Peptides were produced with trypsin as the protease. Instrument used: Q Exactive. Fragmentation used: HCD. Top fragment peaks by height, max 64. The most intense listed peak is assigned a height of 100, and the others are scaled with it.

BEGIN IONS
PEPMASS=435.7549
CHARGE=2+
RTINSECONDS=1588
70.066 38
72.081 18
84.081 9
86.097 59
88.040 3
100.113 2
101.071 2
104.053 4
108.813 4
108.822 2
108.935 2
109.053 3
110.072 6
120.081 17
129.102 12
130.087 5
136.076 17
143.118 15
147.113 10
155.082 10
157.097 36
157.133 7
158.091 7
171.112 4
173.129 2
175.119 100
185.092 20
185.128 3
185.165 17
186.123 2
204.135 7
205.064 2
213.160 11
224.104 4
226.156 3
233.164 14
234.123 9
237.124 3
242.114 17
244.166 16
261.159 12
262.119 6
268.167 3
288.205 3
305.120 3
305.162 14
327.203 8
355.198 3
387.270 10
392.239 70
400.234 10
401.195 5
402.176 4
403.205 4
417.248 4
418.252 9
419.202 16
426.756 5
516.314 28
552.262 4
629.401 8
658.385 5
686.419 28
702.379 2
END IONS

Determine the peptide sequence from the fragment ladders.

A neutral mass of 869.495 Da follows from the precursor at m/z 435.7549 with charge 2+.

We read the y series from the C-terminus, starting from water plus a proton (19.018):
y1 175.119: +156.101 = R
y2 288.205: +113.086 = L/I
y3 387.270: +99.065 = V
y4 516.314: +129.044 = E
y5 629.401: +113.087 = L/I
y6 686.419: +57.018 = G
Last y ion to whole peptide (MH+): 184.08 = possibly P + S

b ladder as read from the N-terminus, with a proton (1.007) as the base:
b2 185.092: +184.085 = possibly P + S
b3 242.114: +57.022 = G
b4 355.198: +113.084 = L/I

What the steps support is <gap 184.085>GLEVLR; they leave the rest open. Any L could be I.

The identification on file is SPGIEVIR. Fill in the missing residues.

SP accounts for the 184.085 gap (calc. 184.085).
The peptide's calculated mass is 869.497 Da.

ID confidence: very strong
Explained peaks: y(1) 175.119 | y(2) 288.205 | y(3) 387.270 | y(4) 516.314 | y(5) 629.401 | y(6) 686.419 | y(7)++ 392.239 | b(2) 185.092 | b(3) 242.114 | b(4) 355.198 | y(1)-NH3 158.091 | b(3)-H2O 224.104 | a(2) 157.097 | a(4) 327.203 | int. GI-CO 143.118 | int. PG 155.082 | int. GI 171.112 | int. VI-CO 185.165 | int. VI 213.160 | int. PGI 268.167 | immonium P 70.066 | immonium V 72.081 | immonium L/I 86.097